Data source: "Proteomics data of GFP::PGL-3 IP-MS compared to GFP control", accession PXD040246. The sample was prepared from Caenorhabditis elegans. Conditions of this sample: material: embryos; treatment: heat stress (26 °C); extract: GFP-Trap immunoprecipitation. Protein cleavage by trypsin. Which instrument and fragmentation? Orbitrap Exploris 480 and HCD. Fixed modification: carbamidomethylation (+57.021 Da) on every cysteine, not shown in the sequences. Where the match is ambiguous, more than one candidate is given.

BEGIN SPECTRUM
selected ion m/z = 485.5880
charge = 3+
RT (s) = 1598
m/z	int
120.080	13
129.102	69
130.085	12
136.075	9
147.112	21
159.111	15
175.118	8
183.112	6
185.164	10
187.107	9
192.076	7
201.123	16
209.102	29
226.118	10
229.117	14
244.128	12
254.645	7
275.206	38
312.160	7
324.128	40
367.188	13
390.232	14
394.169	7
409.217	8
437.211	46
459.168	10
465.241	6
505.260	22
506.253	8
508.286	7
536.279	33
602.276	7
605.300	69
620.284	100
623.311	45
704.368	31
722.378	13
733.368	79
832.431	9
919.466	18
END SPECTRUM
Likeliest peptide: AHDLVSVIDDDKK
Chance of being right: 99%
Mods: none
Chemical formula: C62H103N17O23
Error: +0.6 ppm
Bonds covered: 11 of 12
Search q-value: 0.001
Protein's organism: Caenorhabditis elegans
Measured neutral mass: 1453.742 Da
Cleavage: one end was not made by the enzyme
Residues whose order the peaks leave open: A1-H2
Fragment annotation: 620.28: y5, 733.37: y6, 605.30: b6-H2O, 129.10: y1-H2O, 437.21: b4, 623.31: b6, 324.13: b3, 275.21: y2, 536.28: b5, 704.37: b7-H2O, 209.10: b2, 505.26: y4, 147.11: y1, 919.47: y8, 201.12: internal DL-CO, 229.12: internal DL, 390.23: y3, 367.19: y6 2+, 722.38: b7, 244.13: y4-H2O 2+, 130.09: y1-NH3, 459.17: internal IDDD, 187.11: y3-NH3 2+, 832.43: y7, 409.22: a4, 602.28: y5-H2O, 508.29: a5, 312.16: b6 2+, 465.24: internal HDLV